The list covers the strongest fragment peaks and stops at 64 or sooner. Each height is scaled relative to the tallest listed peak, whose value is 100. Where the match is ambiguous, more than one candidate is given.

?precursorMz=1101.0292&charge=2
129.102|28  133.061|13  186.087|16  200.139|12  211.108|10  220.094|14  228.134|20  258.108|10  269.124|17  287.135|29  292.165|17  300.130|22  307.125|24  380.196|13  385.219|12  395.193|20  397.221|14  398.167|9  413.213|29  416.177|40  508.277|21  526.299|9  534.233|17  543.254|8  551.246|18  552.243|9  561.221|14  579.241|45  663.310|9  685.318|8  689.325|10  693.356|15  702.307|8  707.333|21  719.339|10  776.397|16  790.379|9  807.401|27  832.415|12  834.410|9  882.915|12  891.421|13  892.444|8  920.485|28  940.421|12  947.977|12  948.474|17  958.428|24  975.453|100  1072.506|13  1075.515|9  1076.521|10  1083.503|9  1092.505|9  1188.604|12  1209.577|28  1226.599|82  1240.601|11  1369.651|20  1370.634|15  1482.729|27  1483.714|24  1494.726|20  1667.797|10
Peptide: TGQEYKPGNPPAEIGQNISSN, probability 0.99
PTMs: none
Chemical formula: C93H145N27O35
Calculated mass: 2200.0396 Da
Precursor error: +1.9 ppm
Explained intensity: 75%
Bonds covered: 14 of 20
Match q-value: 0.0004
Protein match: Bifunctional glutamate/proline--tRNA ligase (EPRS1, P07814)
Position in protein: 795-815
Species: Homo sapiens
Precursor neutral mass: 2200.044 Da
Specificity: one end was not made by the enzyme
Residues the ladder does not order: T1-Q3, P7-N9, P11-A12, G15-Q16
Fragment matches: b9 (975.453) | y12 (1226.599) | b5 (579.241) | b4 (416.177) | b3 (287.135) | int(IGQN) (413.213) | y12-NH3 (1209.577) | b14 (1482.729) | b9-NH3 (958.428) | y3 (307.125) | int(GQN) (300.130) | b6 (707.333) | int(PPAEI) (508.277) | y15 (1494.726) | b13 (1369.651) | int(PPAE) (395.193) | int(NI) (228.134) | a5 (551.246) | int(YK) (292.165) | b3-H2O (269.124) | b18++ 13C (948.474) | int(GQ) (186.087) | y2 (220.094) | int(KPGN) (397.221) | b5-H2O (561.221) | b10 (1072.506) | y1 (133.061) | b17++ (891.421) | int(NPPA) (380.196) | b17-NH3++ (882.915) | int(NI-CO) (200.139) | y8 (832.415) | b18++ (947.977) | b12 (1240.601) | int(QE) (258.108) | b16 (1667.797) | y7 (719.339) | b6-H2O (689.325) | b4-H2O (398.167) | b16++ (834.410) | parent-NH3++ (1092.505) | b13++ (685.318) | y7-NH3 (702.307)

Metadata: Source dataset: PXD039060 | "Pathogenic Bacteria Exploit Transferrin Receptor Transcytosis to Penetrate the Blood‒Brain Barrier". The material is from Homo sapiens. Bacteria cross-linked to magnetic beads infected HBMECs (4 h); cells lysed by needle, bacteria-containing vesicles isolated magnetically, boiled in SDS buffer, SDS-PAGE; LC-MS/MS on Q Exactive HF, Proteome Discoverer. Sample conditions: strain: HBMEC (human brain microvascular endothelial cells). The proteins had been digested by trypsin. Run on Q Exactive HF, fragmented with HCD.